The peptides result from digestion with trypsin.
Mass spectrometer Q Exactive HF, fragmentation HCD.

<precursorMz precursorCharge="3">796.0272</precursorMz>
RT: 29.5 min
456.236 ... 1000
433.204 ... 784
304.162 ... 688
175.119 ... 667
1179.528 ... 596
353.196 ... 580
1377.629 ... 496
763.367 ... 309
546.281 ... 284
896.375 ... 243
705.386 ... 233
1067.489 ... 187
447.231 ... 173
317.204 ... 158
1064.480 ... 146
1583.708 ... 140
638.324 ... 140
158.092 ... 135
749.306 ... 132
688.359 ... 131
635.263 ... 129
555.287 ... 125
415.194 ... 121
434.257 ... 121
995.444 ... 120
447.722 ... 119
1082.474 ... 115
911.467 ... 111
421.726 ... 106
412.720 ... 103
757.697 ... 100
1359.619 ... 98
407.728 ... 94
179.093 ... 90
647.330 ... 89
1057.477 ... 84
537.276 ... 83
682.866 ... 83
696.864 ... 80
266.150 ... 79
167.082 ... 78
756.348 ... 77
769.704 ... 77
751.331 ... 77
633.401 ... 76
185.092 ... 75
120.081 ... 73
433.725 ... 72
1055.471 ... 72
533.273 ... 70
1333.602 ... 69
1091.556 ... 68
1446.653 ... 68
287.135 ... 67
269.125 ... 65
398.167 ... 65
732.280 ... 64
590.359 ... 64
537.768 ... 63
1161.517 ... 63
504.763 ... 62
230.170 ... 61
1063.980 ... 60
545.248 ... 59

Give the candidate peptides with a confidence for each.
[TMTpro]-ERDHS[Phospho]PTPSVFNSDEER
Confidence: secure

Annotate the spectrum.
175.119: y1; 304.162: y2; 433.204: y3; 635.263: y5; 749.306: y6; 896.375: y7; 995.444: y8; 1082.474: y9; 1179.528: y10; 1377.629: y12; 434.257: b1; 590.359: b2; 705.386: b3; 353.196: b3^2; 421.726: b4^2; 158.092: y1-NH3; 287.135: y2-NH3; 415.194: y3-H2O; 732.280: y6-NH3; 1161.517: y10-H2O; 1359.619: y12-H2O; 1446.653: y13-H3PO4; 1583.708: y14-H3PO4; 688.359: b3-NH3; 412.720: b4-H2O^2; 911.467: b5-H3PO4; 456.236: b5-H3PO4^2; 504.763: b6-H3PO4^2; 555.287: b7-H3PO4^2; 647.330: b9-H3PO4^2; 696.864: b10-H3PO4^2; 763.367: p-H3PO4^3; 167.082: int(PS-H2O); 185.092: int(PS); 120.081: Imm-F